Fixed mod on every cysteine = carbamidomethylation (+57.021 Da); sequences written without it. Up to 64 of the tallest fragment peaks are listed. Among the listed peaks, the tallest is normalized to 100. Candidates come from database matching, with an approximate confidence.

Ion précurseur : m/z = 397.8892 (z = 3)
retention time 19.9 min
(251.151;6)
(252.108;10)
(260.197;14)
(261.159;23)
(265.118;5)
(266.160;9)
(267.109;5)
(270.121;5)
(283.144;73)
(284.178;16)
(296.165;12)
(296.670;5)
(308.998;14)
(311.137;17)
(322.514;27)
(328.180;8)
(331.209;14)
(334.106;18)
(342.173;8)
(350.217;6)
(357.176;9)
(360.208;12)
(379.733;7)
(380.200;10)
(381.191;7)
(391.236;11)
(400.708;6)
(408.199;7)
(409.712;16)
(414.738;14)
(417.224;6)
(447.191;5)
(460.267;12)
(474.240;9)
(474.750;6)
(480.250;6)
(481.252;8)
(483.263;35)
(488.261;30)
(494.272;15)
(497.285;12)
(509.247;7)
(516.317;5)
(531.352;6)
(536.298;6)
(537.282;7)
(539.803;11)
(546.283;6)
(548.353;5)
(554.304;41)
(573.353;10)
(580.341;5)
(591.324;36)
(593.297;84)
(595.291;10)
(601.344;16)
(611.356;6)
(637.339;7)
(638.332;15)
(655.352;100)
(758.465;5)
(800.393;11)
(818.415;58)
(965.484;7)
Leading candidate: ILFYTGVNHK
Estimated confidence: 99%
Runners-up: nothing close
Formula: C57H86N14O14
Precursor mass error: +0.8 ppm
Bond coverage: 5 of 9
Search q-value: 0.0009
Measured neutral mass: 1190.646 Da
Fragment ions:
ion	m/z
y2-H2O	266.160
y6++	328.180
y3-NH3	381.191
y7-H2O++	400.708
internal-GVNH	408.199
y7++	409.712
y8-H2O++	474.240
y4	497.285
y5-NH3	537.282
y5	554.304
y6-H2O	637.339
y6-NH3	638.332
y6	655.352
y7	818.415
y8	965.484

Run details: Digest: trypsin. MS2 spectra: HCD, acquired on Orbitrap Exploris 480.